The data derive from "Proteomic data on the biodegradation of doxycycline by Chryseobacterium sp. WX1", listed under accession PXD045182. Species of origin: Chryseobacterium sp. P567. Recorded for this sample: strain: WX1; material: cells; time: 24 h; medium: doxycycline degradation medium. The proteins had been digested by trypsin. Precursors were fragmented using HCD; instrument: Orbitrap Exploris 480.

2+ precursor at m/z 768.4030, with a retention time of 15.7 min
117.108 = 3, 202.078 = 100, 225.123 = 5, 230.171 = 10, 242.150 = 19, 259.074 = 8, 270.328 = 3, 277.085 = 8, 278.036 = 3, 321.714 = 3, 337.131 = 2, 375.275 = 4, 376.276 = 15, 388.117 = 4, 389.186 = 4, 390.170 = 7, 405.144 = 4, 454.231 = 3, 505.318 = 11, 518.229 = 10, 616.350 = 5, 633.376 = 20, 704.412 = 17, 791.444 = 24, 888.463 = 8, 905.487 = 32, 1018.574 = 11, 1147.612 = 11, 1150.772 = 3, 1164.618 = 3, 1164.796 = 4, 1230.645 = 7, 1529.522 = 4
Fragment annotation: 376.276 is y1 | 505.318 is y2 | 633.376 is y3 | 704.412 is y4 | 791.444 is y5 | 905.487 is y6 | 1018.574 is y7 | 1147.612 is y8 | 242.150 is b2 | 389.186 is b3 | 518.229 is b4 | 616.350 is y3-NH3 | 888.463 is y6-NH3 | 1230.645 is y9-CH4SO | 225.123 is b2-NH3 | 454.231 is b4-CH4SO | 259.074 is internal-M[+15.9949]E-H2O | 277.085 is internal-M[+15.9949]E | 390.170 is internal-M[+15.9949]EL | 405.144 is internal-QM[+15.9949]E | 230.171 is whole tag
Call: LQM[+15.9949]ELNSAQEK[+229.1629] 99%
Modified residues: oxidation on M3 and a TMT 6/10/11-plex tag on K11
Formula: C61[13C]4H111N16[15N]O23S
Monoisotopic mass: 1534.7864 Da
Error: +3.3 ppm
Bonds covered: 9 of 10
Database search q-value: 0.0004
From protein: ATP-dependent Clp protease ATP-binding subunit (EU348_18980, A0A411DS13)
Residues: 471-481
Order taken from the database: L1-Q2